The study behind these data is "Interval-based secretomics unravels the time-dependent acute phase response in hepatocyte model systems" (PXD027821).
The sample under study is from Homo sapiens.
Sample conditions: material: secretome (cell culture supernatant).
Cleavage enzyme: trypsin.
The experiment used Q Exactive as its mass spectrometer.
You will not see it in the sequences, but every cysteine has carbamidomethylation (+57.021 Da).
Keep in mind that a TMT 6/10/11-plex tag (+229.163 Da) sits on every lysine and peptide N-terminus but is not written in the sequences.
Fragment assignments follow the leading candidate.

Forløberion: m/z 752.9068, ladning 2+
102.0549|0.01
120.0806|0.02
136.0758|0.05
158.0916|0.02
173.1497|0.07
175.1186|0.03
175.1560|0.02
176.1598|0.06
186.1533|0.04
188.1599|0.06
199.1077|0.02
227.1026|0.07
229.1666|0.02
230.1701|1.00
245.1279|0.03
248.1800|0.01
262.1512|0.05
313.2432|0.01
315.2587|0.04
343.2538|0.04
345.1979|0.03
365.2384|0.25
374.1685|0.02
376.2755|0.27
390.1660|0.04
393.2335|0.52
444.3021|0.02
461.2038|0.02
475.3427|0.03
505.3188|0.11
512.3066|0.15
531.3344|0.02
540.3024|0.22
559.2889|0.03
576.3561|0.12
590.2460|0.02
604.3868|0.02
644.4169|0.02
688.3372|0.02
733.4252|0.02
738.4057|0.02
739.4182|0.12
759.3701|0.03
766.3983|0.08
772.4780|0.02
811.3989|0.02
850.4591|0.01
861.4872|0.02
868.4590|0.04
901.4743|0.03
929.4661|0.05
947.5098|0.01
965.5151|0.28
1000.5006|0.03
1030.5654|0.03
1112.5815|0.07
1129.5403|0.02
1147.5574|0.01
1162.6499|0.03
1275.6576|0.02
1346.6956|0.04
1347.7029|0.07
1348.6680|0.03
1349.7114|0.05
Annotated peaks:
y1 +K	376.2755
y2 +E	505.3188
y3 +A	576.3561
y4 +Y	739.4182
y5 +E	868.4590
y6 +P	965.5151
y7 +F	1112.5815
b1 +Y	393.2335
b2 +F	540.3024
b4 +PE	766.3983
b5 +Y	929.4661
b6 +A	1000.5006
b7 +E	1129.5403
y5-H2O	850.4591
y6-H2O	947.5098
a1	365.2384
a2	512.3066
a4	738.4057
internal-PE-CO	199.1077
internal-PE	227.1026
internal-FP	245.1279
internal-FPE	374.1685
internal-PEY	390.1660
internal-PEYA	461.2038
internal-PEYAE	590.2460
Imm-E	102.0549
Imm-F	120.0806
Imm-Y	136.0758
tag ion	230.1701
Candidates, best first:
  YFPEYAEK: confident, 99%
Mods: only the fixed ones | Elemental formula: C67[13C]8H107N11[15N]2O19 | Monoisotopic mass: 1503.8015 Da | Explained intensity: 77% | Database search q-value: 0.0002 | Protein: Omega-amidase NIT2 (NIT2, Q9NQR4) | Location: 53-60 | Organism: Homo sapiens | Stretches of unproven order: none